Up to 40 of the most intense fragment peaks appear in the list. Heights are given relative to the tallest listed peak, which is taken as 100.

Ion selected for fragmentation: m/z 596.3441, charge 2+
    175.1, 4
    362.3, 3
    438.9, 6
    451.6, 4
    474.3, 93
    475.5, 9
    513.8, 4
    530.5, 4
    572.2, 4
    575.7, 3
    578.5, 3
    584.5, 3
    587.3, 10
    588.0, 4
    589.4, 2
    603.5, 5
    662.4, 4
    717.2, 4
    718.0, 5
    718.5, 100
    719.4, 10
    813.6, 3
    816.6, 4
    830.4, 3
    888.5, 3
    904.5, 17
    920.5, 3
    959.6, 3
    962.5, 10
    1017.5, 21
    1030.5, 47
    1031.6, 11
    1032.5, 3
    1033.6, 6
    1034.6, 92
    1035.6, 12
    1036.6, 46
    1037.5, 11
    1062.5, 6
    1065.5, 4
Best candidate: (tmtpro)-GLQDWLR
Assignment confidence: 99%
Molecular formula: C48[13C]7H87N13[15N]2O14 | Error: +0.3 ppm | Matched intensity: 47% | Cleavages seen: 6 of 6 | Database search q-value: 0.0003 | Protein match: human endogenous retrovirus K endopeptidase (gag, Q61213) | Residues: 420-426 | Organism: Mus musculus | Observed mass: 1190.674 Da | Order not fixed by the main ion series: none
Peak annotations: 175.1 [y1] | 474.3 [y3] | 589.4 [y4] | 717.2 [y5] | 830.4 [y6] | 362.3 [b1] | 603.5 [b3] | 718.5 [b4] | 904.5 [b5] | 1017.5 [b6] | 572.2 [y4-NH3] | 587.3 [parent-H2O²⁺] | 719.4 [b4 13C]

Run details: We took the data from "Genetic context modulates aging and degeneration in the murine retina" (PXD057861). Source organism: Mus musculus. Proteomics part of a multi-omics study of retinal aging across nine genetically diverse mouse strains (C57BL/6J, 129S1/SvImJ, NZO/HlLtJ, WSB/EiJ, CAST/EiJ, PWK/PhJ, NOD/ShiLtJ, A/J, BALB/cJ) at 4, 12 and 18+ months in both sexes. Retinal samples were randomized into TMTpro 16-plex multiplexes with a pooled carrier channel, so each run mixes strains and ages. Sample details: material: retina; mixed conditions: nine mouse strains at 4, 12 and 18 months, both sexes, plus pooled carrier channel. Proteins were proteolysed with trypsin. Instrument used: Orbitrap Eclipse. Fragmentation used: CID. The fragment scans are low resolution (about ±0.5 m/z).